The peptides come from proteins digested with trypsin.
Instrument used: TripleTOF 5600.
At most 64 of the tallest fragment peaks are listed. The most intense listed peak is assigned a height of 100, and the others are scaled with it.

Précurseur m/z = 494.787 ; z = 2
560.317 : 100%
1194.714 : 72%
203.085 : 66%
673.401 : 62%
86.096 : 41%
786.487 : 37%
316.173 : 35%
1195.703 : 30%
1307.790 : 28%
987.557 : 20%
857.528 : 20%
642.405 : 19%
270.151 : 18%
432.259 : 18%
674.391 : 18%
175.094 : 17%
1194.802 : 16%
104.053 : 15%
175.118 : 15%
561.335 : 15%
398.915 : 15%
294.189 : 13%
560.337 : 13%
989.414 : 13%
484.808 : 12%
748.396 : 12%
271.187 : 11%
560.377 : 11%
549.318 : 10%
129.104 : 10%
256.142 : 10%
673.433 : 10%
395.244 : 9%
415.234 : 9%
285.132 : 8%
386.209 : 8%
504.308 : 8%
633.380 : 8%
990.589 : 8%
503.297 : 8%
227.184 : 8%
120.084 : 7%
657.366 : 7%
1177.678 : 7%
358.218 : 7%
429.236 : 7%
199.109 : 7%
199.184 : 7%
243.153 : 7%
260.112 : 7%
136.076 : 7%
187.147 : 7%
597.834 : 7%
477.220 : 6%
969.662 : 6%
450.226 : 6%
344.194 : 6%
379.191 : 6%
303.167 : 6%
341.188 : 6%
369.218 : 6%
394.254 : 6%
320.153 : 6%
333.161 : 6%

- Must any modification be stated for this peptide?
  None.

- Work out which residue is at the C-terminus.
  R (arginine).

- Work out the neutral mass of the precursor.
  The expression (m/z − 1.00728) × 2 evaluates to 987.559 Da.

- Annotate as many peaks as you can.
  175.118 y1, 432.259 y4, 503.297 y5, 560.317 y6, 673.401 y7, 786.487 y8, 857.528 y9, 203.085 b2, 316.173 b3, 415.234 y4-NH3, 175.094 a2, 86.096 imm(L/I), 104.053 imm(M)

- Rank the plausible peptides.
  MAILGAGSLR 0.99

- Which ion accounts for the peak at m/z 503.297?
  That peak, m/z 503.297, is y5: the last 5 residues (AGSLR), charge 1+.

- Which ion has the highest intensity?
  m/z 560.317 is assigned as y6, that is, the last 6 residues (GAGSLR), charge 1+.

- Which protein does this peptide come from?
  KH domain-containing, RNA-binding, signal transduction-associated protein 2 (KHDRBS2_2, A0A095A5C5), residues 100 to 109 (other genes whose proteins hold it: 1).

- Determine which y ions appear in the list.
  y1, y4, y5, y6, y7, y8 and y9.